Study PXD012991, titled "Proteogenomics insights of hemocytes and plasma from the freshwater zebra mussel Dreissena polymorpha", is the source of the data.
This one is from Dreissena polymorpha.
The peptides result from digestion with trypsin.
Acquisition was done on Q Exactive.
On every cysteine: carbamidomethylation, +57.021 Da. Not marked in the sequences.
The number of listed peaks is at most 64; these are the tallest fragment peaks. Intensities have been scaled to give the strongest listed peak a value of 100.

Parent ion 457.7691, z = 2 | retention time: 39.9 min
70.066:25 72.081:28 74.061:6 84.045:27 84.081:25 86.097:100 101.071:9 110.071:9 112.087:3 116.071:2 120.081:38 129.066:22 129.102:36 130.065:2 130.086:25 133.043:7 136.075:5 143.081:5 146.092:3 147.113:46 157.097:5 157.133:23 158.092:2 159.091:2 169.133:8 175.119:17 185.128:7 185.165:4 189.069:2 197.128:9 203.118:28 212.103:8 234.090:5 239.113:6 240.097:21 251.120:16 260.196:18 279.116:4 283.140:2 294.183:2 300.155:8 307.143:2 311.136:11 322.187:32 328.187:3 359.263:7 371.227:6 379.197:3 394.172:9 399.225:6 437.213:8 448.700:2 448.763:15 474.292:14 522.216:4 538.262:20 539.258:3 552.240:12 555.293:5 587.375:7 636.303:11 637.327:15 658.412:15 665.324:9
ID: QQALDVIK
How sure: near certain, 99%
PTMs: none; Elemental formula: C40H71N11O13; Theoretical neutral mass: 913.5233 Da; Precursor mass error: +0.4 ppm; Backbone bonds with an ion: 6 of 7; Measured neutral mass: 913.524 Da
Fragment assignments:
  147.113 y1
  260.196 y2
  359.263 y3
  474.292 y4
  587.375 y5
  658.412 y6
  129.102 y1-H2O
  130.086 y1-NH3
  239.113 b2-H2O
  240.097 b2-NH3
  311.136 b3-NH3
  538.262 b5-H2O
  637.327 b6-H2O
  101.071 a1
  448.763 prec-H2O 2+
  157.133 internal AL-CO
  185.128 internal AL
  300.155 internal ALD
  328.187 internal LDV
  399.225 internal ALDV
  72.081 immonium V
  84.045 immonium Q-NH3
  84.081 immonium K-NH3
  86.097 immonium L/I